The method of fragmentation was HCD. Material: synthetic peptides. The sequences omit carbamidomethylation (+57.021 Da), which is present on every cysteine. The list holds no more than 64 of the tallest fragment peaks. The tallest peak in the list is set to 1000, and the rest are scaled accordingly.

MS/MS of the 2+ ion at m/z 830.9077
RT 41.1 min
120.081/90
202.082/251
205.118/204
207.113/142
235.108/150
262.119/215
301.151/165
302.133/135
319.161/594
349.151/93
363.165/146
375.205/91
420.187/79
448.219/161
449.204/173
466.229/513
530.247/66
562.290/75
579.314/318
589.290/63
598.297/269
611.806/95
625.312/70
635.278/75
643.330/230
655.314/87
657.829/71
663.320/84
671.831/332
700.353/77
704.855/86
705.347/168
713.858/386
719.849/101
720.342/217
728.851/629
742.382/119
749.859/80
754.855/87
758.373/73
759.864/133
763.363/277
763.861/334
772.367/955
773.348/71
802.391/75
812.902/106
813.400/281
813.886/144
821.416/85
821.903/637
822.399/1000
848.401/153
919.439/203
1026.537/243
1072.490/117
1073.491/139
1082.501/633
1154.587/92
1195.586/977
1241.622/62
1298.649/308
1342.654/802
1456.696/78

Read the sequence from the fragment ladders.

The precursor ion at m/z 830.9077 carries charge 2+, so its neutral mass is 1659.801 Da.

y ladder as read from the C-terminus, with water plus a proton (19.018) as the base:
y2 205.118: +186.100 = a gap, perhaps S + V
y3 319.161: +114.043 = N
y4 466.229: +147.068 = F
y5 579.314: +113.085 = L/I
y6 742.382: +163.068 = Y
y ion 1026.537: +284.155 = a gap, perhaps Q + R
y ion 1154.587: +128.050 = Q
y ion 1241.622: +87.035 = S
y ion 1298.649: +57.027 = G
From the end of the y ladder to the whole peptide (MH+): 362.16 = a gap, not read here

Reading from the N-terminal end, the b series starts at a proton (1.007):
b2 235.108: +234.101 = a gap, perhaps A + Y, or F + S, or H + P
b3 363.165: +128.057 = Q
b4 420.187: +57.022 = G
b6 635.278: +215.091 = a gap, perhaps N + T, or Q + S
b8 848.401: +213.123 = a gap, perhaps G + R, or N + V
b9 919.439: +71.038 = A
b10 1082.501: +163.062 = Y
b11 1195.586: +113.085 = L/I
b12 1342.654: +147.068 = F
b13 1456.696: +114.042 = N
End of the b ladder to MH+ - H2O: 186.10 = a gap, perhaps S + V

Result: [gap 234.101]QGSQ[gap 213.123]AYLFN[gap 186.100], incomplete where a mass is shown. Leu and Ile weigh the same, so both are written L.

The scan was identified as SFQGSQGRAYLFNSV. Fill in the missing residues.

The gap of 234.101 is SF, calculated 234.100.
The gap of 213.123 is GR, calculated 213.123.
The gap of 186.100 is SV, calculated 186.100.
Total: 1659.801 Da calculated, 1659.801 Da from the precursor.

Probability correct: 99%
Fragment matches:
120.081	immonium F
202.082	internal NS
205.118	y2
207.113	a2
235.108	b2
262.119	internal FN
301.151	y3-H2O
302.133	y3-NH3
319.161	y3
349.151	internal FNS
363.165	b3
375.205	internal LFN
420.187	b4
448.219	y4-H2O
449.204	y4-NH3
466.229	y4
562.290	y5-NH3
579.314	y5
589.290	b11-H2O^2
598.297	b11^2
635.278	b6
663.320	b12-NH3^2
671.831	b12^2
704.855	y13-H2O^2
705.347	y13-NH3^2
713.858	y13^2
719.849	b13-H2O^2
720.342	b13-NH3^2
728.851	b13^2
742.382	y6
763.363	b14-H2O^2
763.861	b14-NH3^2
772.367	b14^2
821.903	precursor-H2O^2
822.399	precursor-NH3^2
848.401	b8
919.439	b9
1026.537	y9
1082.501	b10
1154.587	y10
1195.586	b11
1241.622	y11
1298.649	y12
1342.654	b12
1456.696	b13